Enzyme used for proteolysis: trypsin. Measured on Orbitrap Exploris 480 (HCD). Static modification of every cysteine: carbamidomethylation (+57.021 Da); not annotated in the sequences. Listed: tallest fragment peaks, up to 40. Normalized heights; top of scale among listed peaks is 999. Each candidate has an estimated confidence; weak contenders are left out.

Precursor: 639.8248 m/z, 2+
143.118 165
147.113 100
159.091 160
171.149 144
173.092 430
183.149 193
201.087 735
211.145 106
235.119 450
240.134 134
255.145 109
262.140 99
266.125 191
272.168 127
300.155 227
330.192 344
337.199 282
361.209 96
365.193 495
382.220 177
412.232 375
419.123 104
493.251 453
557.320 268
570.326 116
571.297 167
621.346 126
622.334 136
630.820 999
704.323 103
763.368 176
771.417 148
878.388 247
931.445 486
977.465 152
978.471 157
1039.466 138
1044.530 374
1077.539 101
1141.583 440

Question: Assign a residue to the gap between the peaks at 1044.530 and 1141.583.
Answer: With a residue mass of 97.053, proline (P) matches the gap of 97.053.

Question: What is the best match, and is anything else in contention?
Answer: HPLCVDVWPR
Match confidence: confident

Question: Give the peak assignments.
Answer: 159.091: W immonium; 183.149: internal PL-28; 211.145: internal PL; 235.119: b2; 255.145: y2-17; 330.192: b3-18; 557.320: y4; 571.297: y9^2; 630.820: precursor-18^2; 704.323: b6-18; 771.417: y6; 931.445: y7; 1044.530: y8; 1141.583: y9

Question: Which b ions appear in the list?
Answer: b2.

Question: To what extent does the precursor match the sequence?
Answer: Calculated m/z 639.8242 implies an error of +0.9 ppm.

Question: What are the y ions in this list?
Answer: y4, y6, y7, y8 and y9.

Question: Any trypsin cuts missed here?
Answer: No, none.